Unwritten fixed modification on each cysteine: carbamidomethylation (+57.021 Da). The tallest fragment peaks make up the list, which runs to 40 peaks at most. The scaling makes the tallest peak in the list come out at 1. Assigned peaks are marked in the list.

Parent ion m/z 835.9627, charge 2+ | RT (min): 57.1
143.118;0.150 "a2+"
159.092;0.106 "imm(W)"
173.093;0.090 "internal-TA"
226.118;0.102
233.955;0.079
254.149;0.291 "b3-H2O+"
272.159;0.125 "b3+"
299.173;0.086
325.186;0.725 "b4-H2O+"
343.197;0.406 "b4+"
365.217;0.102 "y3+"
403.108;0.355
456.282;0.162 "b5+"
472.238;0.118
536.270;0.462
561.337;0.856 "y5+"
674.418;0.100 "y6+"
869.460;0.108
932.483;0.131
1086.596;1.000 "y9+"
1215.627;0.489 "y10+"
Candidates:
* GITAIEPEWLPVFAK (very high)
PTMs: none; Molecular formula: C81H123N17O21; Precursor mass error: +1.7 ppm; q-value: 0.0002; Residues whose order the peaks leave open: G1-T3, P7-W9, P11-V12, F13-K15

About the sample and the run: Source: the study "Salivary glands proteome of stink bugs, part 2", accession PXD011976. The sample derives from Nezara viridula. Salivary gland proteomes of two phytophagous stink bugs, the invasive brown marmorated stink bug and the native southern green stink bug, were characterised by LC-MS/MS to compare salivary protein functions relevant to plant-insect interactions. This part of the dataset holds the southern green stink bug sample. Sample details: material: salivary glands; sex and stage: mature female; extract: soluble protein extract, trypsin digest. Digestion was done with trypsin. Instrument for these spectra: Q Exactive Plus.